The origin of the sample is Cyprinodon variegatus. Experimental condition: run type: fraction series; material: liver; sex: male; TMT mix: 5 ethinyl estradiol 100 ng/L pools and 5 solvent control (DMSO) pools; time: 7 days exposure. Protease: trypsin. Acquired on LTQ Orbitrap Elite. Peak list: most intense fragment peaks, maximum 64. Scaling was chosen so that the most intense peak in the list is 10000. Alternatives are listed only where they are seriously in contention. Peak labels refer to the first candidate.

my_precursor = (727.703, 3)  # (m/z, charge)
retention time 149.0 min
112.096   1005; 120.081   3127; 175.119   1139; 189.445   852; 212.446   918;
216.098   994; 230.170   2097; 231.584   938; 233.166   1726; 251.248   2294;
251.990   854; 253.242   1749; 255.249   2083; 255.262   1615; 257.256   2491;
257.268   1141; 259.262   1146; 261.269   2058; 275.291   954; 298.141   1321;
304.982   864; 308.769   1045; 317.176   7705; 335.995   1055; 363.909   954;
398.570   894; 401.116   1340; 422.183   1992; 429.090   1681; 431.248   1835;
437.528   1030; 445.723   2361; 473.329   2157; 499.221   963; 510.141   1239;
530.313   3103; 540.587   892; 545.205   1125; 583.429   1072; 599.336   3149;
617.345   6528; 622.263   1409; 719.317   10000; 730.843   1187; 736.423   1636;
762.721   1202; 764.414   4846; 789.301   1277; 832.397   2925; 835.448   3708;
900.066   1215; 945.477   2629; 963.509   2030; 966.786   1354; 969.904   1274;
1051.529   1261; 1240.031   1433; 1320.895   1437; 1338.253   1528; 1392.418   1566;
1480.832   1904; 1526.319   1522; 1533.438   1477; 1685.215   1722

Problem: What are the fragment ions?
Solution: [(175.119, "y1"), (422.183, "y3"), (622.263, "y5"), (719.317, "y6"), (832.397, "y7"), (945.477, "y8"), (431.248, "b2"), (530.313, "b3"), (617.345, "b4"), (764.414, "b5"), (835.448, "b6"), (963.509, "b7"), (599.336, "b4-18"), (736.423, "a5"), (298.141, "internal PAE"), (545.205, "internal PAESC[Carbamidomethyl]"), (120.081, "imm. F"), (230.170, "cleaved tag")]

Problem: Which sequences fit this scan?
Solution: {"[TMT6plex]-NSVSFAQSWILPAESC[Carbamidomethyl]R": "99%"}

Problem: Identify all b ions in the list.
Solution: b2, b3, b4, b5, b6 and b7.

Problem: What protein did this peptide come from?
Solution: VWFD domain-containing protein (A0A3Q2DQU0), residues 30 to 46.

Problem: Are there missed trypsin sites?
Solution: None.